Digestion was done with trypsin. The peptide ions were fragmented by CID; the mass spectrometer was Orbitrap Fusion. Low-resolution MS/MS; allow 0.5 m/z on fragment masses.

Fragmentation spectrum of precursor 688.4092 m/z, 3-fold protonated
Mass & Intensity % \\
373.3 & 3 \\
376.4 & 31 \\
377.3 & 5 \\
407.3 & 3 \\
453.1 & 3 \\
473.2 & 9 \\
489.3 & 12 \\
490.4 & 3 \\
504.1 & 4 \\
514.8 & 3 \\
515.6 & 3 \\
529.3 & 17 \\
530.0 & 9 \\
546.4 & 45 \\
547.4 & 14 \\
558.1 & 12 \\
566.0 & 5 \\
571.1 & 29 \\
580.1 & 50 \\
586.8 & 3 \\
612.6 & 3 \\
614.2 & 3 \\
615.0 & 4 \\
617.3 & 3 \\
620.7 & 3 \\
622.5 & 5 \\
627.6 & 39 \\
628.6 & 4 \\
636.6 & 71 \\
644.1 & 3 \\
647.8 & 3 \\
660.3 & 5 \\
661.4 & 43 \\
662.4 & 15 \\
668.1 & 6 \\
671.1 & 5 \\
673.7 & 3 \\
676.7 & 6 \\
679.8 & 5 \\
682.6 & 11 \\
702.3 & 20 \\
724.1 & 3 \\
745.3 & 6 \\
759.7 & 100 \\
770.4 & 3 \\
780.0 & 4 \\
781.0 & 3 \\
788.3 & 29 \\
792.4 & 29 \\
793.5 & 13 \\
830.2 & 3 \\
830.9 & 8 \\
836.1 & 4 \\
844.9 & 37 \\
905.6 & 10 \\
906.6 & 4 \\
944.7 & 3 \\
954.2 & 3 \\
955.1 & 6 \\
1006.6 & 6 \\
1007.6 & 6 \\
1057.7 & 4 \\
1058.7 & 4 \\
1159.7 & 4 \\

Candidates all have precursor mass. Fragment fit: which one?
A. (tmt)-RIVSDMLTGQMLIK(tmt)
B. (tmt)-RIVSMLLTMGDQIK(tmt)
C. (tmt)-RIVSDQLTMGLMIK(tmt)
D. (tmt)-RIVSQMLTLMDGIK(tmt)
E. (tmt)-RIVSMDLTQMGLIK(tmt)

(D)

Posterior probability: 99%
Assigned peaks: 759.7: b11++, 636.6: b9++, 580.1: b8++, 546.4: y3+, 661.4: y4+, 627.6: b9-H2O++, 844.9: b13++, 376.4: y1+, 571.1: b8-H2O++, 792.4: y5+, 788.3: b12++, 702.3: b10++, 529.3: b7++, 662.4: y4+ M+1, 547.4: y3+ M+1, 793.5: y5+ M+1, 489.3: y2+, 682.6: precursor-H2O+++, 905.6: y6+, 473.2: b6++, 1006.6: y7+, 377.3: y1+ M+1, 1057.7: b7+, 906.6: y6+ M+1, 944.7: b6+, 407.3: b5++, 490.4: y2+ M+1